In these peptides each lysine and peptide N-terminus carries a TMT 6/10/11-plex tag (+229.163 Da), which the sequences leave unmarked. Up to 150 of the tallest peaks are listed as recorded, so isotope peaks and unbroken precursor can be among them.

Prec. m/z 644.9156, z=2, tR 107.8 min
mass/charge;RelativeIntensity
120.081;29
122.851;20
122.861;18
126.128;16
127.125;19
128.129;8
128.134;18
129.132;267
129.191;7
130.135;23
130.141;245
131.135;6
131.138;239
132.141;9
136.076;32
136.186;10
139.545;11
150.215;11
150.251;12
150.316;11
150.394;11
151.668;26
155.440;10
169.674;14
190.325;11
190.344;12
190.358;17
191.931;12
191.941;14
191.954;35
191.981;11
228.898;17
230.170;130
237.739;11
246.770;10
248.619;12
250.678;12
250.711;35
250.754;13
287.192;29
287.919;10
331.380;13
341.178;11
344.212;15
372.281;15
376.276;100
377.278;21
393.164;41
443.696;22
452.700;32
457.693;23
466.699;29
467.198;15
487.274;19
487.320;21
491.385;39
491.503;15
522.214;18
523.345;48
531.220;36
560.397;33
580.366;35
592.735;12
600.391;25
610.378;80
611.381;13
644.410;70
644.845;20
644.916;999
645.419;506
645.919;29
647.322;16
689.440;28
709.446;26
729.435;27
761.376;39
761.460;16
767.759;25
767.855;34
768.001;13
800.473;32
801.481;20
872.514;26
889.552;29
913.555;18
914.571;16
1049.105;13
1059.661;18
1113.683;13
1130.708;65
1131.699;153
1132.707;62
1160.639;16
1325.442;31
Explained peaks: 376.276 y1 | 560.397 y3 | 689.440 y4 | 889.552 y6 | 287.192 b1 | 600.391 b4 | 729.435 b5 | 800.473 b6 | 913.555 b7 | 372.281 a2 | 644.916 prec++ | 230.170 intact tag | 126.128 reporter ion | 127.125 reporter ion | 128.129 reporter ion | 128.134 reporter ion | 129.132 reporter ion | 130.135 reporter ion | 130.141 reporter ion | 131.135 reporter ion | 131.138 reporter ion | 132.141 reporter ion 13C | 377.278 y1 13C | 645.419 prec++ 13C | 645.919 prec++ 13C2 | 801.481 b6 13C
Peptide matches:
1. GLSLEAIK (firm)
PTMs: only the fixed ones
Monoisotopic mass: 1287.8168 Da
Precursor mass error: -0.1 ppm
Bond coverage: 6 of 7
Measured neutral mass: 1287.817 Da

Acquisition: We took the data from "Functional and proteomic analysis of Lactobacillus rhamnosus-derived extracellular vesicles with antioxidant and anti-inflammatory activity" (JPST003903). Organism: Lacticaseibacillus rhamnosus. The sample: strain: BS-Pro-8 (KCTC 15876BP); material: bacterial vesicles (extracellular vesicles and cell-derived vesicles, pooled); method: TMT 6-plex, nano-LC C18, Orbitrap Exploris 480; tmt channels: extracellular vesicles and cell-derived vesicles. Enzymatic digestion was performed using trypsin. Fragmentation: HCD.